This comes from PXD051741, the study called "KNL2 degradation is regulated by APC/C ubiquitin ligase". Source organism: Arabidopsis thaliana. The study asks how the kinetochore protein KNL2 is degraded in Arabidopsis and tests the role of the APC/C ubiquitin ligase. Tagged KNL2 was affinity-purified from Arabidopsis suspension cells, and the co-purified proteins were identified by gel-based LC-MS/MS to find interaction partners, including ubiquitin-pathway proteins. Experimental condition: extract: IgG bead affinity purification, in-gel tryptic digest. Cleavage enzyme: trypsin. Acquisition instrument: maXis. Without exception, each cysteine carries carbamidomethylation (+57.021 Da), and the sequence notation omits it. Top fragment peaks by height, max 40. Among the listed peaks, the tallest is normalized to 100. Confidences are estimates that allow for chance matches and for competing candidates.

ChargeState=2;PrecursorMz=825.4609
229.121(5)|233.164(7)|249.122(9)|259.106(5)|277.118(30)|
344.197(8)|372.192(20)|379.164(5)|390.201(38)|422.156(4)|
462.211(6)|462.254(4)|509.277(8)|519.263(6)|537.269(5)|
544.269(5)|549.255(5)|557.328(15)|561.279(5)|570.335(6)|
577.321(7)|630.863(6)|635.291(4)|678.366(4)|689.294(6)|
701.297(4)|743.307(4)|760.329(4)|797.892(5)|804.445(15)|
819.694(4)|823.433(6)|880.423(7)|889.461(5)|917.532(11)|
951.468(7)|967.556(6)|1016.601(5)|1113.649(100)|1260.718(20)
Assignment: EFLFPVITQLSVEK
P(correct): 99%
Mods: none
Elemental formula: C79H124N16O22
Calculated mass: 1648.9076 Da
Error: -0.2 ppm
Matched intensity: 72%
Backbone bonds with an ion: 7 of 13
Precursor neutral mass: 1648.907 Da
Stretches of unproven order: E1-F2, T8-L10, S11-K14
Labelled peaks: 462.254: y4, 804.445: y7, 917.532: y8, 1016.601: y9, 1113.649: y10, 557.328: y10^2, 1260.718: y11, 630.863: y11^2, 277.118: b2, 390.201: b3, 537.269: b4, 259.106: b2-H2O, 372.192: b3-H2O, 519.263: b4-H2O, 249.122: a2, 509.277: a4, 344.197: int. FPV